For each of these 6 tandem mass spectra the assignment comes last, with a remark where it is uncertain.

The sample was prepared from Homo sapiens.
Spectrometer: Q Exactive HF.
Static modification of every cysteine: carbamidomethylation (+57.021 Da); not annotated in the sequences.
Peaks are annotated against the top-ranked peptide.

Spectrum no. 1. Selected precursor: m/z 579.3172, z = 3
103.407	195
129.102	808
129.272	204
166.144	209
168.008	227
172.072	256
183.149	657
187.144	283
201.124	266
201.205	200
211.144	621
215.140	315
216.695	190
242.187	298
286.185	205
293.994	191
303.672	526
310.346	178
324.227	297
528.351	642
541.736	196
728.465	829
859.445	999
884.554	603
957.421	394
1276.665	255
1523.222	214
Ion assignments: nothing assigned
Best candidate: unassigned

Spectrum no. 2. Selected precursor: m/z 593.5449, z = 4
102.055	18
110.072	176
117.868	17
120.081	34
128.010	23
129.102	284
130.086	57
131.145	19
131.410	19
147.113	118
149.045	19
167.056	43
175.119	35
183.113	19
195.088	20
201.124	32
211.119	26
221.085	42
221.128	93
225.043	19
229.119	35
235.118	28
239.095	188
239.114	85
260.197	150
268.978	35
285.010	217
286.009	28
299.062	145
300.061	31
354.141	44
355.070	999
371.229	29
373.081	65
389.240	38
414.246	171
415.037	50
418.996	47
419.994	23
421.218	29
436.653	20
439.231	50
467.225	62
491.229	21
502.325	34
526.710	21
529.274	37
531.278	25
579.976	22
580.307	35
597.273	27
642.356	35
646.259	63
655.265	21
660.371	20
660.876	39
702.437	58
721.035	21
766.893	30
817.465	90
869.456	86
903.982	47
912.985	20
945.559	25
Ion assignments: 147.113 -> y1; 260.197 -> y2; 389.240 -> y3; 502.325 -> y4; 702.437 -> y6; 817.465 -> y7; 945.559 -> y8; 660.371 -> y12++; 229.119 -> b2; 467.225 -> b4; 526.710 -> b9++; 129.102 -> y1-H2O; 130.086 -> y1-NH3; 371.229 -> y3-H2O; 903.982 -> y17-H3PO4++; 655.265 -> b12-H2O++; 201.124 -> a2; 439.231 -> a4; 354.141 -> internal DTH; 102.055 -> imm(E); 110.072 -> imm(H)
Best candidate: IDTHPS[+79.9663]PSHSSTVKDSLIELK
Confidence: 0.75
Other candidates: IDTHPSPS[+79.9663]HSSTVKDSLIELK - 0.15
Same sequence; the site is what is uncertain.

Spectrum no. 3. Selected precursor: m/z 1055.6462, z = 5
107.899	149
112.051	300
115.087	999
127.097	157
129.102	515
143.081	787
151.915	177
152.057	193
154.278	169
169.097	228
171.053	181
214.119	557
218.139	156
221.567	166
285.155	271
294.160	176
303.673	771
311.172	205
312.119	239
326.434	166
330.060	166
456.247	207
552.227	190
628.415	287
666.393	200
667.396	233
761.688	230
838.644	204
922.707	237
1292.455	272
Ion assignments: nothing assigned
Best candidate: not identified

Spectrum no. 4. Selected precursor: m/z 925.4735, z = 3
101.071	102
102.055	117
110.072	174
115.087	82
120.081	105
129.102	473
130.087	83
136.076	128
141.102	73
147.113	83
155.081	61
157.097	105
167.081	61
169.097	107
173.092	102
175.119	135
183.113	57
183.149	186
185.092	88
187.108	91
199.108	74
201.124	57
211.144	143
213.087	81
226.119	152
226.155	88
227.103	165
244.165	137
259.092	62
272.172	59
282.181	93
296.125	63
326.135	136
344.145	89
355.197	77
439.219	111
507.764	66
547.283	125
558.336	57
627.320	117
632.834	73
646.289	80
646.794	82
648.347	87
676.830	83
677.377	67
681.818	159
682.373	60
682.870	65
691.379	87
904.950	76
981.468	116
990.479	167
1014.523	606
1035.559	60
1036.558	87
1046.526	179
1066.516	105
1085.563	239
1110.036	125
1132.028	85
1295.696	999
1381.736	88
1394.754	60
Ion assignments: nothing assigned
Best candidate: not identified

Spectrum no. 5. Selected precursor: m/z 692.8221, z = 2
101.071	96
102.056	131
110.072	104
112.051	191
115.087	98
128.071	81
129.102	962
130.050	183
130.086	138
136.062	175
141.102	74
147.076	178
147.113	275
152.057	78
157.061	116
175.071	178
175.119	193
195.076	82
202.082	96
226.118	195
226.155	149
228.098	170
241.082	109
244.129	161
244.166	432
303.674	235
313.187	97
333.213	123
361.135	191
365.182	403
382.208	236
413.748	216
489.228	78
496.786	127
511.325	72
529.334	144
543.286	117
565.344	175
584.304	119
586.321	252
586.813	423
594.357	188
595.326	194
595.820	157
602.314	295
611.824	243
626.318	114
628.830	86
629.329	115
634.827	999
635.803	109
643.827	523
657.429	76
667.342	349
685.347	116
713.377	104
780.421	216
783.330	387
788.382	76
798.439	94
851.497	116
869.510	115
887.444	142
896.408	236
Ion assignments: 147.113 -> y1; 244.166 -> y2; 783.330 -> y7; 896.408 -> y8; 175.071 -> b2; 361.135 -> b4; 489.228 -> b5; 602.314 -> b6; 788.382 -> b8; 887.444 -> b9; 129.102 -> y1-H2O; 130.086 -> y1-NH3; 226.155 -> y2-H2O; 313.187 -> y3-H3PO4; 685.347 -> y7-H3PO4; 798.439 -> y8-H3PO4; 157.061 -> b2-H2O; 228.098 -> b3-H2O; 584.304 -> b6-H2O; 147.076 -> a2; 643.827 -> precursor-H3PO4++; 102.056 -> imm(E)
Best candidate: SSADKIGEVSS[+79.9663]PK
Confidence: 0.90
Other candidates: SSADKIGEVS[+79.9663]SPK - 0.10
Same sequence; the site is what is uncertain.
Molecular formula: C54H94N15O25P

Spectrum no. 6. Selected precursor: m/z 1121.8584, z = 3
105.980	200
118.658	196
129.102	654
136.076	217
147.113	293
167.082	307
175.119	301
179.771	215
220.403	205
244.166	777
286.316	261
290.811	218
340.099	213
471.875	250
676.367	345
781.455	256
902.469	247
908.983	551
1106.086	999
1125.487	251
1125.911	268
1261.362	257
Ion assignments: nothing assigned
Best candidate: no confident match